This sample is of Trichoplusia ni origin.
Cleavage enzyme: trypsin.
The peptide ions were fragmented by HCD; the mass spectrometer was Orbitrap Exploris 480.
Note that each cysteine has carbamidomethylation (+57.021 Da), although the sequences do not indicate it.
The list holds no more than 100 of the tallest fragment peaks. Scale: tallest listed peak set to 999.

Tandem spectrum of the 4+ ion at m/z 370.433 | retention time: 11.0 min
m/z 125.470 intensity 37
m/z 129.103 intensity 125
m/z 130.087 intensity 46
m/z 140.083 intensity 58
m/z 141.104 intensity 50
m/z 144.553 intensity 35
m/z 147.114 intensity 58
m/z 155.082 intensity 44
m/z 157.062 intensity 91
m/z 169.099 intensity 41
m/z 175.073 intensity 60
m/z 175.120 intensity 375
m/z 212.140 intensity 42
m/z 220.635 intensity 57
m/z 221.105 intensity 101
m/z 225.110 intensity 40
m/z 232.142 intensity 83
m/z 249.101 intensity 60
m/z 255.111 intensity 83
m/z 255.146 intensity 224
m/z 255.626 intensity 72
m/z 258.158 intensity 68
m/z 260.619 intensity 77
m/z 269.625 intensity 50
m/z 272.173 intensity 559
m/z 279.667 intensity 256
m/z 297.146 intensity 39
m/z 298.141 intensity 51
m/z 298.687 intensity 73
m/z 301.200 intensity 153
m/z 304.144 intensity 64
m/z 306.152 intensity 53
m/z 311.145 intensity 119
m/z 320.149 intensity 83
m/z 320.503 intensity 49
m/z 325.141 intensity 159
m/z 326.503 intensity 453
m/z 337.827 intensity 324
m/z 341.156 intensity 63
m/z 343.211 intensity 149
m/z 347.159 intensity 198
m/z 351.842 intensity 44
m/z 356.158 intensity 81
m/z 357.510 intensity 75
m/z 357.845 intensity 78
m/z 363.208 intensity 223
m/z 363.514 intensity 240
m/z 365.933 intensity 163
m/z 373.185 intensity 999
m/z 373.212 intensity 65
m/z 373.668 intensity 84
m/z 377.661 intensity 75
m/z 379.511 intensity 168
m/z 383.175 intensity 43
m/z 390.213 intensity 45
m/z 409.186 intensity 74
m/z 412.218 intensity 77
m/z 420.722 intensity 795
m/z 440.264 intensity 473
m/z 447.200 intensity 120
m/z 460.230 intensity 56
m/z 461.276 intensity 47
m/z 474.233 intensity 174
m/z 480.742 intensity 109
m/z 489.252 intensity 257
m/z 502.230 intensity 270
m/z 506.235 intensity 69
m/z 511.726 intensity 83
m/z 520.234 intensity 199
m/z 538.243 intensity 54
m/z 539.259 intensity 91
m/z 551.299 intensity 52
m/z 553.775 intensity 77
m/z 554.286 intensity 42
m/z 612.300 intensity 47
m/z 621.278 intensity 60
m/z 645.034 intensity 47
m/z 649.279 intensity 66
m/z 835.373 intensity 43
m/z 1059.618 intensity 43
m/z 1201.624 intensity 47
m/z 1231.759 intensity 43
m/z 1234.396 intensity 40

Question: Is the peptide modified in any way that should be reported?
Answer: Modifications to report: none.

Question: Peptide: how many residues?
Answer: 12 residues in total.

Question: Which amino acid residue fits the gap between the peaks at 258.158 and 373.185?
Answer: The two peaks differ by 115.027; this matches aspartate (D), residue mass 115.027.

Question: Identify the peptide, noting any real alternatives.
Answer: RTDEHDREPAPR
Est. probability: 0.99

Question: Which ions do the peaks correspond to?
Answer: 373.185 -> b3 | 420.722 -> y7++ | 272.173 -> y2 | 440.264 -> y4 | 326.503 -> y8+++ | 175.120 -> y1 | 502.230 -> b4 | 489.252 -> y8++ | 255.146 -> y2-NH3 | 363.208 -> y6++ | 520.234 -> b8++ | 347.159 -> b8+++ | 474.233 -> a4 | 379.511 -> b9+++ | 365.933 -> prec-H2O++++ | 343.211 -> y3 | 447.200 -> b7-NH3++ | 311.145 -> b5-H2O++ | 480.742 -> y8-NH3++ | 320.149 -> b5++ | 511.726 -> b8-NH3++ | 356.158 -> b3-NH3 | 553.775 -> y9++ | 377.661 -> b6++ | 258.158 -> b2 | 304.144 -> b7+++ | 621.278 -> b5-H2O | 220.635 -> y4++ | 538.243 -> int EHDR | 551.299 -> y5-H2O | 298.141 -> int EPA | 141.104 -> int PA-CO | 169.099 -> int PA

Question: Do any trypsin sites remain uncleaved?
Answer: 2, on the C-terminal side of R1 and R7.

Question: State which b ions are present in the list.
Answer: b2, b3, b4, b5, b6, b7, b8 and b9.